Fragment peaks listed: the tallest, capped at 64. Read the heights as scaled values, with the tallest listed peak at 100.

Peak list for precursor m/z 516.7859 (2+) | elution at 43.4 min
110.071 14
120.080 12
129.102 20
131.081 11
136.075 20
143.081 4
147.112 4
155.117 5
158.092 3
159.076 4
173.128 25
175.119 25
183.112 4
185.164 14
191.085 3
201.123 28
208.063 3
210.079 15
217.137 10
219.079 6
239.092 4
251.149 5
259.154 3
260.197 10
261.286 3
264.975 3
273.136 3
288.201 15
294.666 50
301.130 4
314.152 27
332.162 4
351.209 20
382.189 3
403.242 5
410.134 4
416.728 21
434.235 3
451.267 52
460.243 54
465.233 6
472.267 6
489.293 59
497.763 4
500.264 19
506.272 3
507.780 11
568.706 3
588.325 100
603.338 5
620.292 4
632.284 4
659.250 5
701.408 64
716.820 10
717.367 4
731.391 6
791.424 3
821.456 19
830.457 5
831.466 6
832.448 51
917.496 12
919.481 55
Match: LSMLHYIR
Posterior probability: 99%
Mods: none
Calculated monoisotopic mass: 1031.5586 Da
Precursor mass error: -1.3 ppm
Share of listed intensity explained: 68%
Protein: Genetic suppressor element 1 (GSE1, Q14687)
Protein's organism: Homo sapiens
Precursor neutral mass: 1031.557 Da
Explained peaks: 110.071: immonium H; 136.075: immonium Y; 158.092: y1-NH3; 173.128: a2; 175.119: y1; 183.112: b2-H2O; 191.085: SM-CO internal; 201.123: b2; 219.079: SM internal; 251.149: LH internal; 273.136: HY-CO internal; 288.201: y2; 294.666: y4++; 301.130: HY internal; 314.152: b3-H2O; 332.162: b3; 351.209: y5++; 382.189: MLH internal; 416.728: y6++; 434.235: y3-NH3; 451.267: y3; 460.243: y7++; 507.780: p-H2O++; 588.325: y4; 701.408: y5; 832.448: y6; 919.481: y7

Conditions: Source organism: Homo sapiens. Note that fragmentation was by HCD.